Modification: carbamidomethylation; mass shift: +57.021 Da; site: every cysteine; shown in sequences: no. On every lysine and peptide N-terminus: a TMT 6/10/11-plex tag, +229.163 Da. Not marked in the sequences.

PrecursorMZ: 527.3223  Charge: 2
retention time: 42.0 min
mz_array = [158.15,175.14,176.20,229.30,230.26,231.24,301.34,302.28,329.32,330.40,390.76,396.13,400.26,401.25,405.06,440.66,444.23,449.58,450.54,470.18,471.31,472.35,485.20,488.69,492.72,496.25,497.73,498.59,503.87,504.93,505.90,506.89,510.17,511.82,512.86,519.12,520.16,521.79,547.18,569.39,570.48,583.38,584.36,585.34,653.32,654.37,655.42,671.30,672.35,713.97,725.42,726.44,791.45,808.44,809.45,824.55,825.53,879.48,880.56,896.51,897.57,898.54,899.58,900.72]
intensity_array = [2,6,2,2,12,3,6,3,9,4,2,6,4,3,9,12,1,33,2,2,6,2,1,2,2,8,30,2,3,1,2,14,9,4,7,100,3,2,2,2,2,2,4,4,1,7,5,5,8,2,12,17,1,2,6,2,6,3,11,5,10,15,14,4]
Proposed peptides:
#1 VAALSHAR, almost certain
Mods: only the fixed ones
Elemental formula: C43[13C]4H81N14[15N]O12
Intensity explained: 14%
Bond coverage: 6 of 7
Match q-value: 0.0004
From protein: transketolase (PAPYR_458, A0ABQ8UYJ8)
Protein positions: 626-633
Neutral mass: 1052.630 Da
Assignments: 725.42 y7; 329.32 b1; 654.37 y6; 175.14 y1; 471.31 b3; 301.34 a1; 671.30 b5; 584.36 b4; 400.26 b2; 879.48 b7; 583.38 y5; 472.35 b3 M+1

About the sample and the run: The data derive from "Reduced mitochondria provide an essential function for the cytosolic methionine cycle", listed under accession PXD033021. The sample was obtained from Paratrimastix pyriformis. Sample conditions: material: cells; tmt channels: differential centrifugation subcellular fractions (LOPIT). Digestion of the proteins employed trypsin. Instrument: Orbitrap Fusion; fragmentation: CID. Fragment tolerance: 0.5 m/z.